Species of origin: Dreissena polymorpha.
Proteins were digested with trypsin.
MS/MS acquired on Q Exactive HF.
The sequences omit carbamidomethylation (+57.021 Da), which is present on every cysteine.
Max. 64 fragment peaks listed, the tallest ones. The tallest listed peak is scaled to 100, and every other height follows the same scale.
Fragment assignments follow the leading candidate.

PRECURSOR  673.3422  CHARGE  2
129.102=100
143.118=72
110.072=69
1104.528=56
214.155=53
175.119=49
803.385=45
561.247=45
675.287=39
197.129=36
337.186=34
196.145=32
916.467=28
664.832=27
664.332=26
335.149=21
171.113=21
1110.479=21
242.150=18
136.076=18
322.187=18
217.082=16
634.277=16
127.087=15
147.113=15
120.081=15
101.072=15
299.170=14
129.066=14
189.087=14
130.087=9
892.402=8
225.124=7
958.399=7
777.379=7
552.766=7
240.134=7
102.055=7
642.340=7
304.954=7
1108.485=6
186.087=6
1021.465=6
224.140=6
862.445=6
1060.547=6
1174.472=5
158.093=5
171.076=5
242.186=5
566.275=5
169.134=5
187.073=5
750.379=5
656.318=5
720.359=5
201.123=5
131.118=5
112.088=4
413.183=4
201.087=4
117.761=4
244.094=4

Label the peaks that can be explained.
{"y(1) +R": 175.12, "y(2) +C": 335.15, "y(4) +PE": 561.25, "y(5) +N": 675.29, "y(6) +K": 803.39, "y(7) +L": 916.47, "y(9) +GM": 1104.53, "y(9)^2+": 552.77, "b(2) +QI": 242.15, "b(3) +G": 299.17, "y(1)-17": 158.09, "b(2)-18": 224.14, "b(2)-17": 225.12, "b(4)-17": 413.18, "a(1)": 101.07, "a(2)": 214.16, "prec-18^2+": 664.33, "prec-17^2+": 664.83, "int IG-28": 143.12, "int IG": 171.11, "int LK": 242.19, "imm E": 102.06, "imm R-17": 112.09}

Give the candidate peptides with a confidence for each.
QIGMLKNPECR
ID confidence: firm
Alternatives: none

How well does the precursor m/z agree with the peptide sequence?
From the calculated m/z, 673.3394, an error of +4.2 ppm follows.